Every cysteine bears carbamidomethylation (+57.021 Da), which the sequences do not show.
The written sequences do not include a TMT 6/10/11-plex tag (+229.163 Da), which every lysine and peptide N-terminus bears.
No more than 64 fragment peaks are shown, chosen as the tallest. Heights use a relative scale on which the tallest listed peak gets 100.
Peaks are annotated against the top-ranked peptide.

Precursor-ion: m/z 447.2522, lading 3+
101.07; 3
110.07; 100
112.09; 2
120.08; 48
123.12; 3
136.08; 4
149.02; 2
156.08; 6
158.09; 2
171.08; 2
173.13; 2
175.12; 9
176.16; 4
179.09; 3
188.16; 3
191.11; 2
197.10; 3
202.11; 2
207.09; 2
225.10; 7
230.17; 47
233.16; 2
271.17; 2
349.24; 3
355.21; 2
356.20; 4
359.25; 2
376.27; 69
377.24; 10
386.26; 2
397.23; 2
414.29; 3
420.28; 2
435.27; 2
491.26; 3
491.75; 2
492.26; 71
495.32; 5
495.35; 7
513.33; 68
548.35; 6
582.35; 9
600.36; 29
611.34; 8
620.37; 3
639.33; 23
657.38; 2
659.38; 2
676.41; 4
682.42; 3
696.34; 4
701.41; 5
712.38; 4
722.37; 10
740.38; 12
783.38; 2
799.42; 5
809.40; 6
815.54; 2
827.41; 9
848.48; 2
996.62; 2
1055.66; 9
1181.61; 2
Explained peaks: imm. H = 110.07, imm. F = 120.08, internal-SH-CO = 197.10, internal-SH-H2O = 207.09, internal-SH = 225.10, whole tag = 230.17, a1 = 349.24, y1-NH3 = 359.25, y1 = 376.27, b1 = 377.24, b2 = 492.26, y2-H2O = 495.32, y2 = 513.33, y3-H2O = 582.35, y3 = 600.36, a3 = 611.34, b3 = 639.33, y4 = 701.41, a4 = 712.38, b4-H2O = 722.37, b4 = 740.38, a5 = 799.42, b5-H2O = 809.40, b5 = 827.41, y5 = 848.48
Best hit: FDFTSHK
Certainty: very strong
Mods: only the fixed ones; Elemental formula: C57[13C]8H96N12[15N]2O16; Backbone bonds with an ion: 6 of 6; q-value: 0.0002; Precursor neutral mass: 1338.735 Da; Stretches of unproven order: none

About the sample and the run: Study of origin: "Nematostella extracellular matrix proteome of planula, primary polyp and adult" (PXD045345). Sample: Nematostella vectensis. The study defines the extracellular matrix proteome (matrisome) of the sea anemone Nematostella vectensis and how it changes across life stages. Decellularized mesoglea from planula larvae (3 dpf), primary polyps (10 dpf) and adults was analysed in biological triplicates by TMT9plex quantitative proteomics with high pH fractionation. Recorded for this sample: material: decellularized mesoglea (extracellular matrix). Digested with trypsin. Mass spectrometer used: Q Exactive.